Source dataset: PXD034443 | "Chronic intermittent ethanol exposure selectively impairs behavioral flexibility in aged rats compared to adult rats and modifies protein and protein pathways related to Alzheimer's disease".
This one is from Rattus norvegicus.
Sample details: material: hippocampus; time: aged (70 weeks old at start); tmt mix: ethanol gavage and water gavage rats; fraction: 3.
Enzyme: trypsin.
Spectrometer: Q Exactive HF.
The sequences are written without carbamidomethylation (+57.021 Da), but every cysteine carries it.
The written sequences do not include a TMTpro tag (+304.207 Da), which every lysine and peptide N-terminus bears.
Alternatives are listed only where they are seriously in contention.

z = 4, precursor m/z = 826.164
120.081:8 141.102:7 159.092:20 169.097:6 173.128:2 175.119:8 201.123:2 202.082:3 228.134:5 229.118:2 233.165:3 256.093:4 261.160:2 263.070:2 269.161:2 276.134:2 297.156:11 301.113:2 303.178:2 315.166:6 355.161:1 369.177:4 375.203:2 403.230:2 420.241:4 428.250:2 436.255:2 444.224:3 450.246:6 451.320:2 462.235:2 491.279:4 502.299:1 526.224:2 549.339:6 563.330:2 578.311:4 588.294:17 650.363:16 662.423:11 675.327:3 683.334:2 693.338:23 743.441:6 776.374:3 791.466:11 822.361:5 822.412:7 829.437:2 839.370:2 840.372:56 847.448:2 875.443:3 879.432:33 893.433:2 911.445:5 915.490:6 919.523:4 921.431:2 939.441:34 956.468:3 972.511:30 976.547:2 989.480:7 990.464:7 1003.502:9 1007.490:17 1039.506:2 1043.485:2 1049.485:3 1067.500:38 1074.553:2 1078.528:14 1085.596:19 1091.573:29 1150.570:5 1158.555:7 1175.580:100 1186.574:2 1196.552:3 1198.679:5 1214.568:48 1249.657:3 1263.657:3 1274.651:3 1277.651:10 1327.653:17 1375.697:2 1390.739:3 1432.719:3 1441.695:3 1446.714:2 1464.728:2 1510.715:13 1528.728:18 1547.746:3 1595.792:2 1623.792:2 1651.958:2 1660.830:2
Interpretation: DASDM(ox)VQFINSILDGTVPAQGGDSIFQR - 0.99
Molecular formula: C136[13C]7H226N36[15N]2O49S
Monoisotopic mass: 3300.6257 Da
Cleavages seen: 26 of 27
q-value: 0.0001
From protein: Protein disulfide-isomerase TMX3 (Tmx3, M0R402)
Position in protein: 345-372
Organism: Rattus norvegicus
Precursor neutral mass: 3300.627 Da
Residues the ladder does not order: G22-D23
Peaks accounted for:
120.081 → imm F
141.102 → internal-PA-CO
169.097 → internal-PA
173.128 → internal-SI-CO
175.119 → y1
201.123 → internal-SI
202.082 → internal-NS
228.134 → internal-VQ
229.118 → internal-LD
233.165 → internal-FI-CO
261.160 → internal-FI
263.070 → internal-DM(ox)
276.134 → internal-QF
297.156 → internal-PAQ
303.178 → y2
315.166 → internal-INS
375.203 → internal-VQF
420.241 → b1
428.250 → internal-INSI
450.246 → y3
462.235 → internal-FINS
491.279 → b2
526.224 → internal-PAQGGD
563.330 → y4
578.311 → b3
588.294 → y11^2+
650.363 → y5
675.327 → b4-H2O
693.338 → b4
776.374 → b5-CH4SO
822.361 → b5-H2O
822.412 → y7
840.372 → b5
875.443 → b6-CH4SO
879.432 → y8
911.445 → a6
921.431 → b6-H2O
939.441 → b6
989.480 → y9-H2O
990.464 → y9-NH3
1003.502 → b7-CH4SO
1007.490 → y9
1039.506 → a7
1049.485 → b7-H2O
1067.500 → b7
1078.528 → y10
1150.570 → b8-CH4SO
1158.555 → y11-NH3
1175.580 → y11
1186.574 → a8
1196.552 → b8-H2O
1214.568 → b8
1263.657 → b9-CH4SO
1274.651 → y12
1327.653 → b9
1375.697 → y13
1432.719 → y14
1441.695 → b10
1464.728 → b11-CH4SO
1510.715 → b11-H2O
1528.728 → b11
1547.746 → y15
1623.792 → b12-H2O
1660.830 → y16